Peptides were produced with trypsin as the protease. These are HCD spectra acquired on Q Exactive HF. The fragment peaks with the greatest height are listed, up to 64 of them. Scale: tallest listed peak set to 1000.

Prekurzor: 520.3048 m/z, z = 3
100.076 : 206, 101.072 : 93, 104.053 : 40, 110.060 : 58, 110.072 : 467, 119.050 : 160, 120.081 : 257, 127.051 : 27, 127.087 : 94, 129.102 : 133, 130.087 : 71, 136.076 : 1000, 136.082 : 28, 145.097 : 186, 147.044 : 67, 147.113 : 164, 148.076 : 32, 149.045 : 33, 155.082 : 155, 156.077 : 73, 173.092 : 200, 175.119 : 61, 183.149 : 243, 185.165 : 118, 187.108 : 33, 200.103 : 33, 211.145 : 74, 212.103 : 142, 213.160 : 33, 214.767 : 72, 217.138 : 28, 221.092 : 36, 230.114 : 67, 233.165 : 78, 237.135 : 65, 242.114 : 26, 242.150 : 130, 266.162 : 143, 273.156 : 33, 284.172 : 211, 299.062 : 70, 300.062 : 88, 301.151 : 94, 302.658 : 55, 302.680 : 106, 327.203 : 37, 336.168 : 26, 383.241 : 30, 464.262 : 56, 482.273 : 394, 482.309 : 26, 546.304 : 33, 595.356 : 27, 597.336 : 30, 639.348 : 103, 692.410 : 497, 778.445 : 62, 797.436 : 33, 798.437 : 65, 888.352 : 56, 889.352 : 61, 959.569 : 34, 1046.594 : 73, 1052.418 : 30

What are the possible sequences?
ATGAIVSGPIPLPTHK
P(correct): 99%

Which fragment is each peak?
110.07 [imm(H)], 129.10 [y1-H2O], 130.09 [y1-NH3], 145.10 [a2], 147.11 [y1], 155.08 [b2-H2O], 173.09 [b2], 183.15 [int(PI-CO)], 185.17 [int(IV-CO)], 187.11 [int(VS)], 211.15 [int(PI)], 212.10 [b3-H2O], 213.16 [int(IV)], 230.11 [b3], 242.11 [int(SGP)], 242.15 [int(GAI)], 266.16 [y2-H2O], 273.16 [a4], 284.17 [y2], 301.15 [b4], 336.17 [int(PTH)], 464.26 [y4-H2O], 482.27 [y4], 546.30 [int(PLPTH)], 595.36 [y5], 639.35 [b8-H2O], 692.41 [y6], 959.57 [y9], 1046.59 [y10]

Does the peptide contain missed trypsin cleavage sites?
Zero missed sites.

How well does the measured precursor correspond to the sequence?
Computed m/z 520.3032, giving +3.0 ppm error.